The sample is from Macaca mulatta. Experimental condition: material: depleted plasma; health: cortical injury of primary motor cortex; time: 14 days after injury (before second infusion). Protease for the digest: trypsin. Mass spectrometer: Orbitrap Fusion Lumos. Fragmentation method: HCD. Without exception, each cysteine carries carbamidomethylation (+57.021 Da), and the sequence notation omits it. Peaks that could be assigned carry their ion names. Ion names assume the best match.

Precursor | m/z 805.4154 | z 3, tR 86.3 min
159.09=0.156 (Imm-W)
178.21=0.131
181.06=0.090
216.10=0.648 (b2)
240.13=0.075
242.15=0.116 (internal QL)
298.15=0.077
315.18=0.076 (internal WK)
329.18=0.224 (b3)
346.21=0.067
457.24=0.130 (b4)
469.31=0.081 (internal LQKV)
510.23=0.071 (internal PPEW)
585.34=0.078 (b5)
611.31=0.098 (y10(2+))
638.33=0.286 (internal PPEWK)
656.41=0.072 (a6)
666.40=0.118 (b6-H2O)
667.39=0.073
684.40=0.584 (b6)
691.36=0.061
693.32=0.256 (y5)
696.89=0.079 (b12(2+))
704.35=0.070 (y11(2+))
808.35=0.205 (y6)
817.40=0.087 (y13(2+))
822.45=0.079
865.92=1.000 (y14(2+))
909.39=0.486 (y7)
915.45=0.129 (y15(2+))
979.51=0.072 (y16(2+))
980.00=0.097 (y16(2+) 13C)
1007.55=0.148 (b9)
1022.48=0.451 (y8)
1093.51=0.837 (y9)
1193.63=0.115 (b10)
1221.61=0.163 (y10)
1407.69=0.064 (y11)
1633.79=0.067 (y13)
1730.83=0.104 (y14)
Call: SQLQKVPPEWKALTDMQQMR, 99%
Mods: none
Calculated mass: 2413.2246 Da
Intensity explained: 92%
Measured neutral mass: 2413.224 Da
Order taken from the database: S1-Q2, P8-E9, M16-R20